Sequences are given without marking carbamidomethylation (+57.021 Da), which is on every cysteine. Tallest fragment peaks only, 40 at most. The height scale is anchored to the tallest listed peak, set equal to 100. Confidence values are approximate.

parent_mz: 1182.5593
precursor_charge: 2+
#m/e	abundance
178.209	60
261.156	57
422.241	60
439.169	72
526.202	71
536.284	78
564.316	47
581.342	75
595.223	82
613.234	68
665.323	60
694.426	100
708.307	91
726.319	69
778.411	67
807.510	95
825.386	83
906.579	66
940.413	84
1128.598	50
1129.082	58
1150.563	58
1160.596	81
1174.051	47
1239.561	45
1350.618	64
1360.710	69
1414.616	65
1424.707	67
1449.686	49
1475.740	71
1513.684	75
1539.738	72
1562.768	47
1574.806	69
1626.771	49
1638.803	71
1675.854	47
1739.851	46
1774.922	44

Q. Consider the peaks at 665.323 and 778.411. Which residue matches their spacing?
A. The residue matching the gap of 113.088 is leucine or isoleucine (L/I), residue mass 113.084.

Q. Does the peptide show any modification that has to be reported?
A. Yes. What should be reported: acetylation on the N-terminus, deamidation on N2 and oxidation on M14.

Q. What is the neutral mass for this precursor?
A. M = (m/z − 1.00728) × 2 = 2363.104 Da.

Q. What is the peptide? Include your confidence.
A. (+42.01)-GN(+0.98)SHSSIVDGLETM(+15.99)VLENGFAK 99%

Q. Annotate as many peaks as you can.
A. y4+ at 422.241; b4+ at 439.169; b5+ at 526.202; y5+ at 536.284; b6-H2O+ at 595.223; b6+ at 613.234; y6+ at 665.323; b7-H2O+ at 708.307; b7+ at 726.319; y7+ at 778.411; b8+ at 825.386; b9+ at 940.413; precursor-CH4SO++ at 1150.563; precursor-NH3++ at 1174.051; b12+ at 1239.561; y12-NH3+ at 1350.618; y13-CH4SO+ at 1360.710; y13+ at 1424.707; y14-CH4SO+ at 1475.740; y14+ at 1539.738; y15-CH4SO+ at 1574.806; y15+ at 1638.803; y17-CH4SO+ at 1774.922

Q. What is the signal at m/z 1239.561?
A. Peak m/z 1239.561 -> b12+: the first 12 residues (GNSHSSIVDGLE), charge 1+.

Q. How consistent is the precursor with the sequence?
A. A theoretical m/z of 1182.5548 puts the error at +3.8 ppm.